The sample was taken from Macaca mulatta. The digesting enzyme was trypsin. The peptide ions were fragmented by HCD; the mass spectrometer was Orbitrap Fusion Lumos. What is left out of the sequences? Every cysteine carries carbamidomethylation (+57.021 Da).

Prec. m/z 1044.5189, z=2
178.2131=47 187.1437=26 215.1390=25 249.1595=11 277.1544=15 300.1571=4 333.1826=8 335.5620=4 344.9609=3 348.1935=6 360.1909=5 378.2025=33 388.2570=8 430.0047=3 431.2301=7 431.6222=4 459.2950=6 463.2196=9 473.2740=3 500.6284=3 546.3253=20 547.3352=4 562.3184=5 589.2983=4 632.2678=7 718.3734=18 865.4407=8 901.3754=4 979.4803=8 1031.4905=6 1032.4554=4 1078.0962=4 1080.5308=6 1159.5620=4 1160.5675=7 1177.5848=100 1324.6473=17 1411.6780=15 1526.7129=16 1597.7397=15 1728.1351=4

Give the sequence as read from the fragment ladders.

The neutral mass is 2087.023 Da for the 2+ precursor at m/z 1044.5189.

y ions in order from the C-terminus, measured from water plus a proton (19.018):
y? 388.2570: +369.2392 = an open gap
y? 459.2950: +71.0380 = A
y? 546.3253: +87.0303 = S
y? 718.3734: +172.0481 = possibly D + G
y? 865.4407: +147.0673 = F
y? 979.4803: +114.0396 = N
y? 1080.5308: +101.0505 = T
y? 1177.5848: +97.0540 = P
y? 1324.6473: +147.0625 = F
y? 1411.6780: +87.0307 = S
y? 1526.7129: +115.0349 = D
y? 1597.7397: +71.0268 = A
Between the last y ion and the whole peptide (MH+): 490.29 = an open gap

b-ion series, N-terminus onward, starting at 1.007 (a proton):
b2 215.1390: +214.1317 = possibly L/I + T
b3 378.2025: +163.0635 = Y
b5 562.3184: +184.1159 = possibly A + L/I

The complement of y 1597.7397 lies 113.10 from b 378.2025: L/I

So far the sequence reads [gap 214.1317]YLADSFPTNF[gap 172.0481]SA[gap 369.2392], with masses in place of the unread parts. L = Leu or Ile.

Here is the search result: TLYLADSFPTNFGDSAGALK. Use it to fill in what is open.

The gap of 214.1317 is TL, calculated 214.132.
The gap of 172.0481 is GD, calculated 172.048.
The gap of 369.2392 is GALK, calculated 369.238.
Total: 2087.021 Da calculated, 2087.023 Da from the precursor.

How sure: very high
What each peak is: 1177.5848 -> y12; 378.2025 -> b3; 187.1437 -> a2; 215.1390 -> b2; 546.3253 -> y6; 718.3734 -> y8; 1324.6473 -> y13; 1526.7129 -> y15; 1411.6780 -> y14; 277.1544 -> internal LY; 1597.7397 -> y16; 249.1595 -> internal LY-CO; 463.2196 -> internal YLAD; 388.2570 -> y4; 865.4407 -> y9; 979.4803 -> y10; 632.2678 -> internal PTNFGD; 1160.5675 -> y12-NH3; 1080.5308 -> y11; 459.2950 -> y5; 348.1935 -> internal YLA; 562.3184 -> b5; 360.1909 -> b3-H2O; 589.2983 -> y12++; 300.1571 -> internal LAD; 1159.5620 -> y12-H2O; 473.2740 -> b4-H2O